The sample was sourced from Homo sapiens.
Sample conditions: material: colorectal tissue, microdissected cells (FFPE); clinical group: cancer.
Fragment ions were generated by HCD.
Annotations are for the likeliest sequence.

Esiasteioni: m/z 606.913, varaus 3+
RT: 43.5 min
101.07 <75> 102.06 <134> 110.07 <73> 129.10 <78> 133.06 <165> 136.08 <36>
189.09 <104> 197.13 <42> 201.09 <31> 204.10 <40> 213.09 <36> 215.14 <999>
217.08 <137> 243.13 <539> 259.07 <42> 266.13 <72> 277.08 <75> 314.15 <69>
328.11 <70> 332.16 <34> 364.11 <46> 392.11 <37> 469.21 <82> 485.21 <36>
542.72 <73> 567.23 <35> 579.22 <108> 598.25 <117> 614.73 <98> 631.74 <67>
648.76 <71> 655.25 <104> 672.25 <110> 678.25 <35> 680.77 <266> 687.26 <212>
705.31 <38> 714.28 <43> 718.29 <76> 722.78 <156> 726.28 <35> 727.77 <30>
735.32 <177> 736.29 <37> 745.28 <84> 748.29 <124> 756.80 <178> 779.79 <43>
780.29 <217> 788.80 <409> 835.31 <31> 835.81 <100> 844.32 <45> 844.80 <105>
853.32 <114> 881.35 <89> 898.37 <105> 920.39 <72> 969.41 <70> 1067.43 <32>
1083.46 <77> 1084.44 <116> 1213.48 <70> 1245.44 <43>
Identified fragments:
- 133.06: y1
- 204.10: y2
- 332.16: y3
- 469.21: y4
- 598.25: y5
- 735.32: y6
- 898.37: y7
- 969.41: y8
- 485.21: y8²⁺
- 1084.44: y9
- 542.72: y9²⁺
- 1213.48: y10
- 680.77: y11²⁺
- 745.28: y12²⁺
- 788.80: y13²⁺
- 853.32: y14²⁺
- 243.13: b2
- 314.15: y3-H2O
- 718.29: y6-NH3
- 881.35: y7-NH3
- 1067.43: y9-NH3
- 648.76: y11-CH4SO²⁺
- 672.25: y11-NH3²⁺
- 736.29: y12-H2O²⁺
- 756.80: y13-CH4SO²⁺
- 779.79: y13-H2O²⁺
- 780.29: y13-NH3²⁺
- 844.32: y14-H2O²⁺
- 844.80: y14-NH3²⁺
- 835.31: b14-NH3²⁺
- 215.14: a2
- 189.09: int(ES-CO)
- 217.08: int(ES)
- 259.07: int(EM[Oxidation]-H2O)
- 266.13: int(HQ)
- 277.08: int(EM[Oxidation])
- 364.11: int(SEM[Oxidation])
- 392.11: int(M[Oxidation]ED)
- 101.07: imm. Q
- 102.06: imm. E
- 110.07: imm. H
- 136.08: imm. Y
Best hit: LESEM[Oxidation]EDAYHEHQAN
Match confidence: 99%
Other candidates: none in contention
Modifications: oxidation on M5 | Molecular formula: C74H107N21O31S | Calculated monoisotopic mass: 1817.7163 Da | Source protein: Splicing factor, proline- and glutamine-rich (SFPQ, P23246) | Location: 519-533 | Organism: Homo sapiens | Neutral mass: 1817.717 Da